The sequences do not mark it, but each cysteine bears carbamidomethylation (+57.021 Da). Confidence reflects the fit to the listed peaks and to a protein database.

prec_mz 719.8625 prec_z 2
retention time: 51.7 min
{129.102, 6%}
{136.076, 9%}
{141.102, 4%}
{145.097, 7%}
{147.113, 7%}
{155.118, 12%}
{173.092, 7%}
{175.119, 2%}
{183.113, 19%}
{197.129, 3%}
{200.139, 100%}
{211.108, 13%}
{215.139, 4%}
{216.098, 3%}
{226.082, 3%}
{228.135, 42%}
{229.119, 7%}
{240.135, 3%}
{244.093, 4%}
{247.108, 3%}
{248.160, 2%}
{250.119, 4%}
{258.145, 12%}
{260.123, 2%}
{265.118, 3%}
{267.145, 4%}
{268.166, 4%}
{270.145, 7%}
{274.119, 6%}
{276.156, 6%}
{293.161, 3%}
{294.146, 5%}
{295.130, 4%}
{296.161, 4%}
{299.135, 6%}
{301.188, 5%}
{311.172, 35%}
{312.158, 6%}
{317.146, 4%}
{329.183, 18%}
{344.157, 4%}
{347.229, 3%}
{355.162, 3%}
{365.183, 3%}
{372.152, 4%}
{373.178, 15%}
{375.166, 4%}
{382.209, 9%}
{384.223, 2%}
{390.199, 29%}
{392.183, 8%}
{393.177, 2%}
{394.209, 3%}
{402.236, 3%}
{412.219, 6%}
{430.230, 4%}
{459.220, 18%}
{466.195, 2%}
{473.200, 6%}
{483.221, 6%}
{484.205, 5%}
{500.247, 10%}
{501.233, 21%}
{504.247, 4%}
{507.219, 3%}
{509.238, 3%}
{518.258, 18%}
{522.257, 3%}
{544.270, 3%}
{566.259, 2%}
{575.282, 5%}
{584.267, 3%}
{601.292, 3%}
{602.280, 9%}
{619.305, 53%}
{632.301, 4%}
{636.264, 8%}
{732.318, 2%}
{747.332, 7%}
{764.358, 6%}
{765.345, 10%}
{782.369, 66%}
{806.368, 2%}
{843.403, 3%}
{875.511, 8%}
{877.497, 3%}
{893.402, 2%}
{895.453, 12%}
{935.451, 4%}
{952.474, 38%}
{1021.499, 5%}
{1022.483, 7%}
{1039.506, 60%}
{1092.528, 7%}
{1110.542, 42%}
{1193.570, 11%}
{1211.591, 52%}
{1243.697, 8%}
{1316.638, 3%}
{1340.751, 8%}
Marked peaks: 200.139 is a2 | 782.369 is y6 | 1039.506 is y9 | 619.305 is y5 | 1211.591 is y11 | 228.135 is b2 | 1110.542 is y10 | 952.474 is y8 | 311.172 is b3-H2O | 390.199 is y3 | 501.233 is y4-NH3 | 518.258 is y4 | 329.183 is b3 | 211.108 is b2-NH3 | 895.453 is y7 | 258.145 is y2-H2O | 1193.570 is y11-H2O | 500.247 is y4-H2O | 765.345 is y6-NH3 | 382.209 is b4-H2O | 136.076 is Y immonium | 602.280 is y5-NH3 | 1092.528 is y10-H2O | 147.113 is y1 | 173.092 is TA internal | 145.097 is TA-CO internal | 1022.483 is y9-NH3 | 276.156 is y2 | 473.200 is TQNE internal | 764.358 is y6-H2O | 312.158 is b3-NH3 | 129.102 is y1-H2O | 301.188 is a3 | 1021.499 is y9-H2O | 244.093 is NE internal | 215.139 is LT internal | 375.166 is YTQ-H2O internal | 935.451 is y8-NH3 | 372.152 is QNE internal | 344.157 is TQN internal | 317.146 is TASG internal | 265.118 is YT internal | 507.219 is YTQN internal | 197.129 is LT-H2O internal | 226.082 is NE-H2O internal | 216.098 is ASG internal | 601.292 is y5-H2O | 544.270 is b6 | 247.108 is YT-H2O internal | 393.177 is YTQ internal | 260.123 is TAS internal
Proposed sequence: NLTASGIYTQNEK (99%)
PTMs: none
Molecular formula: C61H99N17O23
Precursor mass error: +0.3 ppm
Explained intensity: 76%
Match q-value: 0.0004
Precursor neutral mass: 1437.710 Da

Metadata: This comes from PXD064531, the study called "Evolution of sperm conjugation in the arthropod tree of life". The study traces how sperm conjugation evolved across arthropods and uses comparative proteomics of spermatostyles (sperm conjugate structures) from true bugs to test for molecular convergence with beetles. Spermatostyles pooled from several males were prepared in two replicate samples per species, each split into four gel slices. Sample conditions: organism: Cuerna striata; material: spermatostyles (pooled from several males); extract: SDS-PAGE gel slice, in-gel tryptic digest; fraction: gel slice 3. Protein digestion was performed with trypsin. Instrument for these spectra: Orbitrap Fusion Lumos.